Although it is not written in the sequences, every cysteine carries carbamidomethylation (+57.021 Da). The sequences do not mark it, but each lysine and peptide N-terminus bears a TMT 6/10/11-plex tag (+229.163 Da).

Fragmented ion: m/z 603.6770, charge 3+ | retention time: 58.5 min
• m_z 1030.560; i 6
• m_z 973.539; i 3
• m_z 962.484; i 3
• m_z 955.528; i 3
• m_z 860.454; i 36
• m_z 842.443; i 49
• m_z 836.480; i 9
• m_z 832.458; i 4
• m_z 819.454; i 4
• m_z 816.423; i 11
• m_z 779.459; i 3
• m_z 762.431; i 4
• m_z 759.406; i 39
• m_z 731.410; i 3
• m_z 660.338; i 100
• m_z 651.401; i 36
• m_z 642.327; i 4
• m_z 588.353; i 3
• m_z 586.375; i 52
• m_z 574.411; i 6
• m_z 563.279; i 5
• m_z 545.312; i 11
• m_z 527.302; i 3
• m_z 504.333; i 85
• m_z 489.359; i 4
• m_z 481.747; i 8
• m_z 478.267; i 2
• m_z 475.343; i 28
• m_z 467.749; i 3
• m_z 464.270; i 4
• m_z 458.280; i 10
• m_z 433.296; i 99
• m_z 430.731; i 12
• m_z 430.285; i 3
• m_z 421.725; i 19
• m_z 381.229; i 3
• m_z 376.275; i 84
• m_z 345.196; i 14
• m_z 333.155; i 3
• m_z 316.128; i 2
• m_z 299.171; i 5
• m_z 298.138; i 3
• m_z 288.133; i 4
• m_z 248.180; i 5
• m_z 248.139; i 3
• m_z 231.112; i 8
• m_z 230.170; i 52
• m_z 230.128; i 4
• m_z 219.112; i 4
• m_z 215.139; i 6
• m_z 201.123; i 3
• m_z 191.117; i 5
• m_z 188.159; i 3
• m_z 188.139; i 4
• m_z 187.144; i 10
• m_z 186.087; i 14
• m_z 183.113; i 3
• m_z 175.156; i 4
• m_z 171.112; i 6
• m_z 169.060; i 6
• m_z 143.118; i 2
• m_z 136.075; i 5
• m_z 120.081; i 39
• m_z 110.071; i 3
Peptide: DLSDVTLGQFAGK
P(correct): 99%
Other candidates: none close
Chemical formula: C75[13C]8H135N17[15N]2O25; Share of listed intensity explained: 78%; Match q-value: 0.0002
Assigned peaks:
ion	m/z
y1	376.275
y2	433.296
y3	504.333
y4	651.401
y5	779.459
y6	836.480
b1	345.196
b2	458.280
b3	545.312
b4	660.338
b5	759.406
b6	860.454
b7	973.539
b8	1030.560
y5-NH3	762.431
y6-NH3	819.454
b3-H2O	527.302
b4-H2O	642.327
b6-H2O	842.443
b7-H2O	955.528
a2	430.285
a5	731.410
a6	832.458
internal-LG-CO	143.118
internal-LG	171.112
internal-LS-H2O	183.113
internal-GQ	186.087
internal-TL-CO	187.144
internal-FA-CO	191.117
internal-LS	201.123
internal-TL	215.139
internal-FA	219.112
internal-LGQ	299.171
internal-GQF	333.155
Imm-F	120.081
tag ion	230.170

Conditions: The proteins had been digested by trypsin.